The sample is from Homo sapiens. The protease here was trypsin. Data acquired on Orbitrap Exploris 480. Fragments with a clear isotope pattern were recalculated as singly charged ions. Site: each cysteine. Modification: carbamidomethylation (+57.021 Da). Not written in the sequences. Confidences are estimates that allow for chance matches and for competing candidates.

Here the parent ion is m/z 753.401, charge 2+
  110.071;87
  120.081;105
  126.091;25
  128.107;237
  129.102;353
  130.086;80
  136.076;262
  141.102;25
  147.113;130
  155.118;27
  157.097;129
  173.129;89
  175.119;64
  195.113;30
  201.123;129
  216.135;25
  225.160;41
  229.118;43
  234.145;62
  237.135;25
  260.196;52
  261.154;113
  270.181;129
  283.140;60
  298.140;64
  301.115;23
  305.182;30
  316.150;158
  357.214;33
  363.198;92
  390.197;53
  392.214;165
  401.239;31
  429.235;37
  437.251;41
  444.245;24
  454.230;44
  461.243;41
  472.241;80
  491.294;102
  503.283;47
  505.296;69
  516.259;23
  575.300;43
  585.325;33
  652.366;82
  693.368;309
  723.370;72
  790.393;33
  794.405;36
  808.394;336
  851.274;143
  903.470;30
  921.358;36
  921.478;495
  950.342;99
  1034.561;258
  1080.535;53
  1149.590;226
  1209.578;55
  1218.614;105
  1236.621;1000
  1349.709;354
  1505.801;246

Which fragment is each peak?
175.119 [y1 +R], 363.198 [y3 +TS], 491.294 [y4 +K], 693.368 [y5 +W[+15.9949]], 808.394 [y6 +D], 921.478 [y7 +L], 461.243 [y7^2+], 1034.561 [y8 +I], 1149.590 [y9 +D], 575.300 [y9^2+], 1236.621 [y10 +S], 1349.709 [y11 +I], 157.097 [b2 +GV], 270.181 [b3 +I], 357.214 [b4 +S], 472.241 [b5 +D], 585.325 [b6 +I], 903.470 [y7-H2O], 1218.614 [y10-H2O], 454.230 [b5-H2O], 129.102 [a2], 444.245 [a5], 1505.801 [parent], 173.129 [int IS-CO], 201.123 [int IS], 229.118 [int DI], 298.140 [int ISD-H2O], 316.150 [int ISD], 429.235 [int ISDI]

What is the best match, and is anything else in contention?
1. GVISDILDW[+15.9949]KTSR | fairly high, 90%

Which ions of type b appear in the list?
b2, b3, b4, b5 and b6.

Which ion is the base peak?
The ion y10 gives the peak at m/z 1236.621; it corresponds to the last 10 residues (SDILDWKTSR), charge 1+.

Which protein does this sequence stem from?
Acetyl-CoA carboxylase 1 (ACACA, Q13085), residues 2200 to 2212.

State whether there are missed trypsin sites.
1: after K10.